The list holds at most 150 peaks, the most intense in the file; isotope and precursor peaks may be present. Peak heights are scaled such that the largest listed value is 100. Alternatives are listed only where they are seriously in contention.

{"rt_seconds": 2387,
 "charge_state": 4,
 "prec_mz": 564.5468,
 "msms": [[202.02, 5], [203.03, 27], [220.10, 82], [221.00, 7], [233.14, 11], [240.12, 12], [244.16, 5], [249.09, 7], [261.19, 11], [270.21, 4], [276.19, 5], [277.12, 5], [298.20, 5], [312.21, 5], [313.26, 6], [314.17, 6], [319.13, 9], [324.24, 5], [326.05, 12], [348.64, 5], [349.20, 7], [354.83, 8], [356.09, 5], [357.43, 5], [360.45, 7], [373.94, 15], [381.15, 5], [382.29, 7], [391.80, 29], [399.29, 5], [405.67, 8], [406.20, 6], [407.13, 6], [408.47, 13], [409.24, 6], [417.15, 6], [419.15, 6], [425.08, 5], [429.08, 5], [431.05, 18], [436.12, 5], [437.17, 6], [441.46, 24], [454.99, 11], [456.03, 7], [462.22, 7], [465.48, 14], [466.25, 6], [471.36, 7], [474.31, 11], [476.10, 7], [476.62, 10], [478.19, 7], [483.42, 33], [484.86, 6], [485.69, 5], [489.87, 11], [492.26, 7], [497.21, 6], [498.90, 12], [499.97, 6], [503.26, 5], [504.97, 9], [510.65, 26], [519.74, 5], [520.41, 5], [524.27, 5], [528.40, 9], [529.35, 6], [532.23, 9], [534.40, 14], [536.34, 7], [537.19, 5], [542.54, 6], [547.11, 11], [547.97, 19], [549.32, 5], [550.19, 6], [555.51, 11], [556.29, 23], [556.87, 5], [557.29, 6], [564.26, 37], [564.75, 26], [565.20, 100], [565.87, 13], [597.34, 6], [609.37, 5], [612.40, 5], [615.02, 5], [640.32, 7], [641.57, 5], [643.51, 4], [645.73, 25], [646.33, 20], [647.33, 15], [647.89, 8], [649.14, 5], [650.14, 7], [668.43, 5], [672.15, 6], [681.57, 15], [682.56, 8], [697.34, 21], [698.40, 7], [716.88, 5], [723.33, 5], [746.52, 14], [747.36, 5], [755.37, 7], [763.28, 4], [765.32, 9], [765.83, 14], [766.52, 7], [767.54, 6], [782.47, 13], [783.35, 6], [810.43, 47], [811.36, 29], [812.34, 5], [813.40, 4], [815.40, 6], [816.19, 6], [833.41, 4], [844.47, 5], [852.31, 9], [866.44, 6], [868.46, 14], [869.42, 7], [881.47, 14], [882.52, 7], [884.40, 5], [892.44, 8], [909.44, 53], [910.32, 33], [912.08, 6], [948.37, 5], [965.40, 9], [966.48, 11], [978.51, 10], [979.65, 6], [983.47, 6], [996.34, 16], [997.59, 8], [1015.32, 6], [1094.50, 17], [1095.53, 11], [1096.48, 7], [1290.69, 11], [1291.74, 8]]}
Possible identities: {"VVPVETTPAAPVTTETKEEEK": "very high, 99%"}
PTMs: none; Chemical formula: C98H163N23O37; Explained intensity: 15%; Precursor neutral mass: 2254.158 Da
Annotated peaks: y2 276.19 | y3++ 203.03 | y4 534.40 | y6 763.28 | y7 892.44 | y9 1094.50 | y9++ 547.97 | y11 1290.69 | y11++ 645.73 | y12++ 681.57 | y13++ 716.88 | y14++ 765.32 | y14+++ 510.65 | b5 524.27 | b10 965.40 | b10++ 483.42 | y9 M+1 1095.53 | y11 M+1 1291.74

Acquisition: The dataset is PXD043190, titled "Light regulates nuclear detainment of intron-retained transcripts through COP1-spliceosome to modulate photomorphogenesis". Sample origin: Arabidopsis thaliana. Sample details: genotype: DCS5 overexpression (YFP tag); treatment: immunoprecipitation bait DCS5 (YFP tag). For digestion, trypsin was used. The mass spectrometer used was Orbitrap Fusion, with HCD as the fragmentation method. Low-resolution MS/MS; allow 0.5 m/z on fragment masses.